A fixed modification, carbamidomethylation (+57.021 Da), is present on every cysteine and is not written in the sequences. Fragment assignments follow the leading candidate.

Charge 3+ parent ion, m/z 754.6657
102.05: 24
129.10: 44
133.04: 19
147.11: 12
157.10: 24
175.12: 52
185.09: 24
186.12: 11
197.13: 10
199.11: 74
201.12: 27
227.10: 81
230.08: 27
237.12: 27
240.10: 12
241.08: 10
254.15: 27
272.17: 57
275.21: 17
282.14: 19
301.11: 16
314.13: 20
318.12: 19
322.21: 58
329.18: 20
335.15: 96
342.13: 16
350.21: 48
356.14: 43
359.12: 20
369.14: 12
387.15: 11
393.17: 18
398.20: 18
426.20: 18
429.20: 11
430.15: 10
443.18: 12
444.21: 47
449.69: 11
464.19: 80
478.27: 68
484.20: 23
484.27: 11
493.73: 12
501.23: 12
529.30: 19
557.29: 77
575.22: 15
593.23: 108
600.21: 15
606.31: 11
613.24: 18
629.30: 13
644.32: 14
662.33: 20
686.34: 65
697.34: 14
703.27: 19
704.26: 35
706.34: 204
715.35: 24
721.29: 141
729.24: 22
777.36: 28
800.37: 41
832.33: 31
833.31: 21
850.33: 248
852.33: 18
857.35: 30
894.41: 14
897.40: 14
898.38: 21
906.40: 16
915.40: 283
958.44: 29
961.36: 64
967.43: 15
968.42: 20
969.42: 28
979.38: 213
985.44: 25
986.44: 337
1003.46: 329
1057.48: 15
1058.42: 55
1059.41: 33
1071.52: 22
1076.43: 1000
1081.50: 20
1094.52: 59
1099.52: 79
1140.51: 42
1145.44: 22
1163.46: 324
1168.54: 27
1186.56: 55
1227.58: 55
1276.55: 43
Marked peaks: imm. E (102.05), imm. C(cam) (133.04), int. SP-CO (157.10), y1 (175.12), int. SP (185.09), int. PE-CO (199.11), int. LS (201.12), int. PE (227.10), int. ND (230.08), int. NDA (301.11), int. SPE (314.13), y2-NH3 (318.12), b3 (329.18), y2 (335.15), int. PEE (356.14), int. END (359.12), int. EEQ-H2O (369.14), int. EEQ (387.15), b4-H2O (426.20), int. AEDI (429.20), int. ENDA (430.15), int. SPEE (443.18), b4 (444.21), b8-NH3²⁺ (449.69), y3 (464.19), int. PEEQ (484.20), b9²⁺ (493.73), a5 (529.30), b5 (557.29), y4-H2O (575.22), y4 (593.23), int. PEEQE (613.24), b6 (686.34), y5-NH3 (704.26), y5 (721.29), b7 (800.37), y6-H2O (832.33), y6-NH3 (833.31), y6 (850.33), b8-H2O (897.40), b8-NH3 (898.38), b8 (915.40), a9 (958.44), y7-H2O (961.36), b9-H2O (968.42), b9-NH3 (969.42), y7 (979.38), b9 (986.44), y8-H2O (1058.42), y8-NH3 (1059.41), a10 (1071.52), y8 (1076.43), b10 (1099.52), y9 (1163.46), b11-H2O (1168.54), b11 (1186.56), y10 (1276.55)
Putative IDs:
1. KAEDIENDALSPEEQEECR - 0.99
Mods: only the fixed ones
Precursor error: -0.1 ppm
Explained intensity: 74%
Neutral mass: 2260.975 Da
Order not shown by the fragments: K1-E3

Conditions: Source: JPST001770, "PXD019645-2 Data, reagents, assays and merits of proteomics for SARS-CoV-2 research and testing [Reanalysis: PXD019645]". Cleavage enzyme: trypsin. The peptides were measured on Orbitrap Fusion Lumos.